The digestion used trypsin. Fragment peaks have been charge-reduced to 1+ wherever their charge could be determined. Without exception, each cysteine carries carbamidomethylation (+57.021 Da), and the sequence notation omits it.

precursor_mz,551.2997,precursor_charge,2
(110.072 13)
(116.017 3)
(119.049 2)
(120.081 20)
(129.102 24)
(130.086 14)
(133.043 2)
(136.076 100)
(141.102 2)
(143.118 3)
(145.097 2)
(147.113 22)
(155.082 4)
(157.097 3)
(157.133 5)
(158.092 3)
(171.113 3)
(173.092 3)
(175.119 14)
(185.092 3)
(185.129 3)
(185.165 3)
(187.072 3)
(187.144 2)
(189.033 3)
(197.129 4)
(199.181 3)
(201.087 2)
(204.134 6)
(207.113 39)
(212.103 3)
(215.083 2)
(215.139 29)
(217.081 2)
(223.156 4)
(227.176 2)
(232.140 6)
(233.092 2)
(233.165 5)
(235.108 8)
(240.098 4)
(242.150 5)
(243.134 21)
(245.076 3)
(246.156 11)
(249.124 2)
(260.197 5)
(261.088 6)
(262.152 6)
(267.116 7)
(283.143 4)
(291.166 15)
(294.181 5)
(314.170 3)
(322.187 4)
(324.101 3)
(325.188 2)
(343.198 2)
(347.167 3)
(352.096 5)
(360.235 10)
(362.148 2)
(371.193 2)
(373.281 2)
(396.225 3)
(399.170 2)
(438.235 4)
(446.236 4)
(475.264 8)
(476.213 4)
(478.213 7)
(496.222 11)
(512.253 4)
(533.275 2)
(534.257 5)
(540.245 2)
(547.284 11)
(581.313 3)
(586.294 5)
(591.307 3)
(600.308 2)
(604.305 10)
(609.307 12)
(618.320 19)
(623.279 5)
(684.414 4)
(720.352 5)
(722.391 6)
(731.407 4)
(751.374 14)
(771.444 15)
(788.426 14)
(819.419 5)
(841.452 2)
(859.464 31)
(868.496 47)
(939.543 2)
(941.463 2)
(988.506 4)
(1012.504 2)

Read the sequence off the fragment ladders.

Charge 2+ and m/z 551.2997 put the neutral mass of the precursor at 1100.585 Da.

The y series goes from the C-terminus, and its starting value is water plus a proton (19.018):
y1 175.119: +156.101 = R
y2 246.156: +71.037 = A
y4 446.236: +200.080 = a gap, perhaps A + E
y5 547.284: +101.048 = T
y6 618.320: +71.036 = A
y7 731.407: +113.087 = L/I
y8 788.426: +57.019 = G
y9 859.464: +71.038 = A
y10 988.506: +129.042 = E
From the last y ion to the intact peptide (MH+): 113.09 = L/I

b ions in order from the N-terminus, measured from a proton (1.007):
b2 243.134: +242.127 = a gap, perhaps E + L/I, or K + N
b3 314.170: +71.036 = A
b4 371.193: +57.023 = G

Partial sequence: LEAGLAT<gap 200.080>AR. Any L could be I.

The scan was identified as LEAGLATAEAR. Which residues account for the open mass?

AE weighs 200.080, for the gap of 200.080.
Total: 1100.583 Da calculated, 1100.585 Da from the precursor.

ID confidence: 99%
Annotated peaks: 158.092 is y1-NH3 | 175.119 is y1 | 215.139 is a2 | 242.150 is int(AGL) | 243.134 is b2 | 246.156 is y2 | 314.170 is b3 | 343.198 is a4 | 371.193 is b4 | 446.236 is y4 | 547.284 is y5 | 600.308 is y6-H2O | 618.320 is y6 | 731.407 is y7 | 788.426 is y8 | 841.452 is y9-H2O | 859.464 is y9 | 988.506 is y10